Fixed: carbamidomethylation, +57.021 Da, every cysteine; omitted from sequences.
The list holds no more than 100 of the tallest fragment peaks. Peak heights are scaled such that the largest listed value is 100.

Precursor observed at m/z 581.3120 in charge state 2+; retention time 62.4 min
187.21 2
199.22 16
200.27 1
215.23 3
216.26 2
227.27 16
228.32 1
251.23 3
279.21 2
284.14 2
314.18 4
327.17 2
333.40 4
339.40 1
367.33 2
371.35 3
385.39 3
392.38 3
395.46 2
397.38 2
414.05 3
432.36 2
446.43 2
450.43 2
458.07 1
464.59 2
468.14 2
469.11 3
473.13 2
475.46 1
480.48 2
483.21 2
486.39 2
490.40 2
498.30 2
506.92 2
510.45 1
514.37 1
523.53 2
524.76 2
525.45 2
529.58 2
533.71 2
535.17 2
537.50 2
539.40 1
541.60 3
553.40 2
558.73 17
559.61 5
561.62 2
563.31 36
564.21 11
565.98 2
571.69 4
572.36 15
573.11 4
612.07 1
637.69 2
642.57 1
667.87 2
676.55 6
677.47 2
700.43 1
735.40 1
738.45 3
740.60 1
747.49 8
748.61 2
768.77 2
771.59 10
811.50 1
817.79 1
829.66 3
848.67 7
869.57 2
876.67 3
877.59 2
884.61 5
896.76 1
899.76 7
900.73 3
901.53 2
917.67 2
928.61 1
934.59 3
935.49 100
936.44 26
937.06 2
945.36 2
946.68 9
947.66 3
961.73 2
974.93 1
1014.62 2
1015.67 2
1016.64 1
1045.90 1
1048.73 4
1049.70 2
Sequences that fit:
1. IISTADEVWK - confident
Molecular formula: C53H84N12O17; Calculated monoisotopic mass: 1160.6077 Da; Explained intensity: 48%; Bonds covered: 8 of 9; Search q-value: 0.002; Taxon: Myxococcus xanthus; Neutral mass: 1160.609 Da; Peptide ends: one end was not made by the enzyme; Order taken from the database: E7-V8
Assigned peaks: 199.22 is a2+; 227.27 is b2+; 333.40 is y2+; 397.38 is b4-H2O+; 486.39 is b5+; 561.62 is y4+; 572.36 is parent-H2O++; 676.55 is y5+; 677.47 is y5+ M+1; 747.49 is y6+; 748.61 is y6+ M+1; 829.66 is b8+; 848.67 is y7+; 935.49 is y8+; 936.44 is y8+ M+1; 1015.67 is b9+; 1016.64 is b9+ M+1; 1048.73 is y9+; 1049.70 is y9+ M+1

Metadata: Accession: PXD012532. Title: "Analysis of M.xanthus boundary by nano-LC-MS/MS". Sample organism: Myxococcus xanthus DK 1622. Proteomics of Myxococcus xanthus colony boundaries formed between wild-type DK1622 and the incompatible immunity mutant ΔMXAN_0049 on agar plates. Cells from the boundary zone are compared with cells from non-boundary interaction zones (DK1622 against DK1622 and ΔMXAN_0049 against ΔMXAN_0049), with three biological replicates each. Experimental condition: strain: DK1622; material: colony cells from interaction zone; medium: CTT agar (1.5%); pairing: wild type with wild type (non-boundary); genotype: wild type. Digestion: trypsin. Instrument: LTQ Orbitrap Velos; fragmentation: CID. Fragments were measured at unit resolution, so match them within 0.5 m/z.